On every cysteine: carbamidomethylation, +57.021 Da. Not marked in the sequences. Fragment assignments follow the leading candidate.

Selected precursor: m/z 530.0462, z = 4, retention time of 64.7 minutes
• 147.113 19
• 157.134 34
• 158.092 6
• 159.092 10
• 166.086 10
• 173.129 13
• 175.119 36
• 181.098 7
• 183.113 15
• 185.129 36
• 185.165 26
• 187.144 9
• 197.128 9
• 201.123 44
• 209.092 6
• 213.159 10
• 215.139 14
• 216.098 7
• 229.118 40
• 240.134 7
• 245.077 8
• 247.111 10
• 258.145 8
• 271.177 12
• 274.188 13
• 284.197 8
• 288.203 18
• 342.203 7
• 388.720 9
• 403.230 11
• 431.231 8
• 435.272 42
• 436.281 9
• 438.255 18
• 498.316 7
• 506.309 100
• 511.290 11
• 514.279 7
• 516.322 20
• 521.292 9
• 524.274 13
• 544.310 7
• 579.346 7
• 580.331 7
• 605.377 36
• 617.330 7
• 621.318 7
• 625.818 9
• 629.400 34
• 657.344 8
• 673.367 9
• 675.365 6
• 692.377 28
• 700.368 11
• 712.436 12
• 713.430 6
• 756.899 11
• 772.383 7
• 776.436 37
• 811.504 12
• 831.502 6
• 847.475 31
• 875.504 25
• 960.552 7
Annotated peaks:
y1 +R 175.12
y2 +L 288.20
y3 +F 435.27
y4 +A 506.31
y5 +V 605.38
y17+++ 673.37
b2 +VE 229.12
b3 +L 342.20
b12++ 692.38
b13++ +E 756.90
y1-NH3 158.09
y2-NH3 271.18
a2 201.12
Possible identities:
#1 VELDKKVQSLQDEVAFLR (0.99)
PTMs: none; Formula: C94H157N25O30; Matched intensity: 38%; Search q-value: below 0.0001; Observed mass: 2116.156 Da; Order not fixed by the main ion series: D4-D12

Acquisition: The study covers Homo sapiens and Mus musculus. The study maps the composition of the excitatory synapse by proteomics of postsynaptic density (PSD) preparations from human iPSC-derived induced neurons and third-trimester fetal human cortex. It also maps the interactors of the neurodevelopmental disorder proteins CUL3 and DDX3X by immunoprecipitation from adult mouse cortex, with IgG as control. Digestion was done with trypsin. Instrument: Q Exactive, HCD.